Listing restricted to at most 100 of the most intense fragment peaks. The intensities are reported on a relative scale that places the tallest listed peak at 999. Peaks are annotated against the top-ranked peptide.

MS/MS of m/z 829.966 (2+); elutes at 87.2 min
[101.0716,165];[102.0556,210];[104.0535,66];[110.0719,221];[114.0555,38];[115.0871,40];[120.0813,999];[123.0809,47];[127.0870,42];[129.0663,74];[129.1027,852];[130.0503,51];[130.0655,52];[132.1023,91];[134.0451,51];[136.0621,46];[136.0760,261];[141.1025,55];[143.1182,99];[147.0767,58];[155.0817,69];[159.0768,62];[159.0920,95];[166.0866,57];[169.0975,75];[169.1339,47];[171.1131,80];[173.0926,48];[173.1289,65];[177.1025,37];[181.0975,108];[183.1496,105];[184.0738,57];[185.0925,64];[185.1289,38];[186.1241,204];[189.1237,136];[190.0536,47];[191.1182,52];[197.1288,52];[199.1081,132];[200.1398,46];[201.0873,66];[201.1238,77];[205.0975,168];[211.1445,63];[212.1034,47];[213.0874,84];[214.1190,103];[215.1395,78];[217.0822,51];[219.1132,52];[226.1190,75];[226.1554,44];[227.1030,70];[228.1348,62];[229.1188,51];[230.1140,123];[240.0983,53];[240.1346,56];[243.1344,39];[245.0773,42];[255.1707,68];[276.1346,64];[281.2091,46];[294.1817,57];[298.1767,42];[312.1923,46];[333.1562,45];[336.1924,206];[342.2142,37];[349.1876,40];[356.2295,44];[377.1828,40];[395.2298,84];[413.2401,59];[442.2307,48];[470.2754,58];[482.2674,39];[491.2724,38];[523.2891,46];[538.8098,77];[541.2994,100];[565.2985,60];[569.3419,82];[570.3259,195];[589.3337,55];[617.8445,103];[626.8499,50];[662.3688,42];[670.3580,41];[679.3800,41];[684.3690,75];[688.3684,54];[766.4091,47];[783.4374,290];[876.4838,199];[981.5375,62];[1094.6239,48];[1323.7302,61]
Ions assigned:
132.1023	y1 +I
189.1237	y2 +G
336.1924	y3 +F
565.2985	y6 +TGA
876.4838	y9 +PTL
214.1190	b2 +NV
342.2142	b3 +K
470.2754	b4 +Q
569.3419	b5 +V
684.3690	b6 +D
783.4374	b7 +V
981.5375	b9 +PT
491.2724	b9 2+
1094.6239	b10 +L
626.8499	b12 2+ +TG
1323.7302	b13 +A
662.3688	b13 2+
171.1131	y2-H2O
766.4091	b7-NH3
482.2674	b9-H2O 2+
538.8098	b10-H2O 2+
589.3337	b11-H2O 2+
617.8445	b12-H2O 2+
186.1241	a2
212.1034	internal TGA-H2O
230.1140	internal TGA
276.1346	internal GAF
294.1817	internal PTL-H2O
298.1767	internal VPT
312.1923	internal PTL
333.1562	internal GAFG
356.2295	internal VKQ
377.1828	internal TGAF
413.2401	internal PTLT
442.2307	internal QVDV
541.2994	internal PTLTGA
101.0716	imm. Q
120.0813	imm. F
Assignment: NVKQVDVPTLTGAFGI, 99%
Mods: none
Monoisotopic mass: 1657.9039 Da
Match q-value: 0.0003
Precursor neutral mass: 1657.917 Da
Stretches of unproven order: N1-V2, P8-T9, T11-G12

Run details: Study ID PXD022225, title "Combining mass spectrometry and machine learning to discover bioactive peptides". Sample from Mus musculus. Peptidome map of seven metabolically active mouse tissues (liver, muscle, ileum, brain, pancreas, epididymal and subcutaneous fat) from four diabetes-research mouse groups: leptin receptor-deficient db/db versus db/+ on C57BL/KS, and C57BL/6J on low-fat versus high-fat diet, with 12 animals per group. The data were used to train a machine learning model that ranks candidate bioactive peptides, some of which were then tested for function. The sample: material: brain; strain: C57BL/KS; genotype: Lepr db/+; health: lean control; time: age 15 weeks. The peptides went into the measurement without being digested by a protease. The data were collected using HCD fragmentation.